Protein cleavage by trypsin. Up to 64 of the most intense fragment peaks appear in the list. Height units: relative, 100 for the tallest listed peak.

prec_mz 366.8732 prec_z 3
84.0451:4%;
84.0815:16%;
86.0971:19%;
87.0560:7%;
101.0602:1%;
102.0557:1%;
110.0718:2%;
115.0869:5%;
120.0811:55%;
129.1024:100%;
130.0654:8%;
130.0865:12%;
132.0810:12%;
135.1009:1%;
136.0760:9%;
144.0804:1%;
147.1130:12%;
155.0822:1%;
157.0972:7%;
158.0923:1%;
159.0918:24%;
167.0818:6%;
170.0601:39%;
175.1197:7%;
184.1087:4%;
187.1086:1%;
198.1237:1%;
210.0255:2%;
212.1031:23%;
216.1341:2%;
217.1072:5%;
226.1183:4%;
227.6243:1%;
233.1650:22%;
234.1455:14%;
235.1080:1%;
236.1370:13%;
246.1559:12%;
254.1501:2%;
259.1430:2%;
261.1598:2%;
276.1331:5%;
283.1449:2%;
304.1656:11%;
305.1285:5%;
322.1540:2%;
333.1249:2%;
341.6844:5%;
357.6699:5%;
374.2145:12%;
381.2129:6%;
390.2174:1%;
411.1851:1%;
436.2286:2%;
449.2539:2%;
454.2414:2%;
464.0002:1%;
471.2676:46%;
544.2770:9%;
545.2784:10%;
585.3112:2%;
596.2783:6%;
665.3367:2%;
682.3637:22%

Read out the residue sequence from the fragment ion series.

With m/z 366.8732 and charge 3+, the precursor has a neutral mass of 1097.598 Da.

y series, C-terminal end first, starting from the mass of water plus a proton (19.018):
y1 175.1197: +156.1019 = R
y2 246.1559: +71.0362 = A
y3 374.2145: +128.0586 = Q
y4 471.2676: +97.0531 = P
y5 585.3112: +114.0436 = N
y6 682.3637: +97.0525 = P
MH+ minus the last y ion: 416.24 = an unassigned stretch

b series | from N-terminus | start H+ (1.007):
b ion 157.0972: +156.0899 = a gap that could be R, or G + V
b ion 304.1656: +147.0684 = F

Given the precursor mass, the b ion at 304.1656 and the y ion at 682.3637 break bonds that are 113.08 apart: L/I

These singly charged ions give only part of the sequence: [156.0899 Da]FLPNPQAR. Read L as L or I.

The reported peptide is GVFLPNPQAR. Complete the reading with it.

156.0899: GV, 156.090 by calculation
Whole peptide: calculated 1097.598 Da, measured 1097.598.

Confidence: 99%
Fragment assignments: {"175.1197": "y1", "246.1559": "y2", "374.2145": "y3", "471.2676": "y4", "236.1370": "y4++", "585.3112": "y5", "682.3637": "y6", "341.6844": "y6++", "157.0972": "b2", "304.1656": "b3", "158.0923": "y1-NH3", "454.2414": "y4-NH3", "227.6243": "y4-NH3++", "665.3367": "y6-NH3", "129.1024": "a2", "184.1087": "internal PN-CO", "198.1237": "internal PQ-CO", "212.1031": "internal PN", "226.1183": "internal PQ", "233.1650": "internal FL-CO", "261.1598": "internal FL", "84.0451": "imm(Q-NH3)", "86.0971": "imm(L/I)", "87.0560": "imm(N)", "120.0811": "imm(F)"}